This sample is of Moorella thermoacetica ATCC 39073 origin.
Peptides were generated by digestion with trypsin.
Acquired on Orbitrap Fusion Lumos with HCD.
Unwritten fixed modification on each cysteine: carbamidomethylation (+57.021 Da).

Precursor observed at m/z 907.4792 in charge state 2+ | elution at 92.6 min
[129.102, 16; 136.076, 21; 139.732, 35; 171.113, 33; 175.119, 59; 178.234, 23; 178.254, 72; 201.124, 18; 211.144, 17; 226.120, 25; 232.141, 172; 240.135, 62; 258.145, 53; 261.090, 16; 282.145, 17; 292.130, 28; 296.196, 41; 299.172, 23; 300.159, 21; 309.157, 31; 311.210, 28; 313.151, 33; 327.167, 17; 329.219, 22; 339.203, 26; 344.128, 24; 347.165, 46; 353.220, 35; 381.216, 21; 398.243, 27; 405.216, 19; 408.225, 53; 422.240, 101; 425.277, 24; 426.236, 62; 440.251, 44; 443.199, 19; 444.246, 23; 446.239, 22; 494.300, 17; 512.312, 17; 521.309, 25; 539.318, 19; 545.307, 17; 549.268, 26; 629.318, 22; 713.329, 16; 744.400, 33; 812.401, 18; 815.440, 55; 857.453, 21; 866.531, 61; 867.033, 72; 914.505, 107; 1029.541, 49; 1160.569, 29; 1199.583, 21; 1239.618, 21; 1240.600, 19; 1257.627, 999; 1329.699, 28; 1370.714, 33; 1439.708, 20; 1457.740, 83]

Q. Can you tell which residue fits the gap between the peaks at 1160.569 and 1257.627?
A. Spacing 97.058 -> proline (P), residue mass 97.053.

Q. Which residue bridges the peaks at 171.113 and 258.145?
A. A gap of 87.032 fits serine (S), residue mass 87.032.

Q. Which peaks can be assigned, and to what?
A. y1 at 175.119, y2 at 232.141, y3 at 347.165, y4 at 446.239, y5 at 545.307, y7 at 744.400, y8 at 815.440, y9 at 914.505, y10 at 1029.541, y11 at 1160.569, y12 at 1257.627, y12^2 at 629.318, y13 at 1370.714, y14 at 1457.740, b2 at 171.113, b3 at 258.145, b5 at 444.246, y12-H2O at 1239.618, y12-NH3 at 1240.600, b3-H2O at 240.135, b4-H2O at 339.203, b5-H2O at 426.236, b6-H2O at 539.318, internal SI at 201.124, internal IP at 211.144, internal AQV at 299.172, internal PMD at 344.128, internal AQVV at 398.243, internal PMDV at 443.199

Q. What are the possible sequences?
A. LGSVSIPMDVAAQVVN[+0.9840]GR 99%

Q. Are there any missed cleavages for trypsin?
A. No missed sites.

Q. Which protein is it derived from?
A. Copper amine oxidase-like protein (Moth_2343, Q2RG10), residues 704 to 721.